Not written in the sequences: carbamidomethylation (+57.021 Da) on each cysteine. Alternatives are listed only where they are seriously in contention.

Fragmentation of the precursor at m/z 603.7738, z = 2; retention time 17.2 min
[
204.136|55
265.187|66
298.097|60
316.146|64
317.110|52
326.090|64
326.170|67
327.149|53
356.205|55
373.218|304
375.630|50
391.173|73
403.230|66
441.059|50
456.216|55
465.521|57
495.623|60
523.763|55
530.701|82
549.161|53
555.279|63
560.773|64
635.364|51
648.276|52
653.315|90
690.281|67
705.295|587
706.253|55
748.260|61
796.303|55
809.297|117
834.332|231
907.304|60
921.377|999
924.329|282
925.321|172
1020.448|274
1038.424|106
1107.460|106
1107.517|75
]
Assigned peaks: 373.218 y3 | 648.276 y5 | 705.295 y6 | 834.332 b8 | 921.377 y8 | 1020.448 y9 | 1107.460 y10
Putative IDs:
1. VSVSEGCDPTR: 99%
Mods: only the fixed ones
Elemental formula: C47H79N15O20S
Calculated monoisotopic mass: 1205.5347 Da
Precursor mass error: -1.3 ppm
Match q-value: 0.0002
Source protein: Filamin B (flnbl, A0A8D0DGS8)
Observed mass: 1205.533 Da

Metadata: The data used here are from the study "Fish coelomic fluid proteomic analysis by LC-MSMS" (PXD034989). Peptides were generated by digestion with trypsin. Analysis was carried out on timsTOF Pro.